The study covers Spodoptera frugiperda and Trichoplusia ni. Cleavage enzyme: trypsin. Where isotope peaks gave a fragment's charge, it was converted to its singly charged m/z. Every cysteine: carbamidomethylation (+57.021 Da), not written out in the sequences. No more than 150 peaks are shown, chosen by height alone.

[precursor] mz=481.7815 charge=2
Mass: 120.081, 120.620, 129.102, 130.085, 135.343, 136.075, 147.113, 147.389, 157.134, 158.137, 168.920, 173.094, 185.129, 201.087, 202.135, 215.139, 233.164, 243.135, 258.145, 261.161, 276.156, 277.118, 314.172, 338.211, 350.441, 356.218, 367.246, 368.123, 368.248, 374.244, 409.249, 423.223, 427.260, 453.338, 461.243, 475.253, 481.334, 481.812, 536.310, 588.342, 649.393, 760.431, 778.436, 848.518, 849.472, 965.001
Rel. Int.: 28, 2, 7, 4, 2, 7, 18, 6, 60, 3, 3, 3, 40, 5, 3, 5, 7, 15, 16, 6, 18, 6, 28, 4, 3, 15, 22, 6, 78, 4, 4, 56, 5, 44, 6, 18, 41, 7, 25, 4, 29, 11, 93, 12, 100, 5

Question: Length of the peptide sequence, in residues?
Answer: 8 residues.

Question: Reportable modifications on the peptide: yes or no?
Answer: None.

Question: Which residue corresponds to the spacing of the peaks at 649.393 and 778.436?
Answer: The peaks are 129.043 apart, matching glutamate (E) with residue mass 129.043.

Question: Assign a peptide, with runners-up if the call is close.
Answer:
  LAELLFEK | 99%

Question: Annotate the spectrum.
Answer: 147.113 = y1+ | 276.156 = y2+ | 423.223 = y3+ | 536.310 = y4+ | 649.393 = y5+ | 778.436 = y6+ | 849.472 = y7+ | 185.129 = b2+ | 314.172 = b3+ | 427.260 = b4+ | 129.102 = y1-H2O+ | 130.085 = y1-NH3+ | 258.145 = y2-H2O+ | 760.431 = y6-H2O+ | 409.249 = b4-H2O+ | 157.134 = a2+ | 173.094 = int AE-CO | 201.087 = int AE | 215.139 = int EL-CO | 233.164 = int LF-CO | 243.135 = int EL | 261.161 = int LF | 277.118 = int FE | 356.218 = int ELL | 374.244 = int LLF | 120.081 = immonium F | 158.137 = a2+ isotope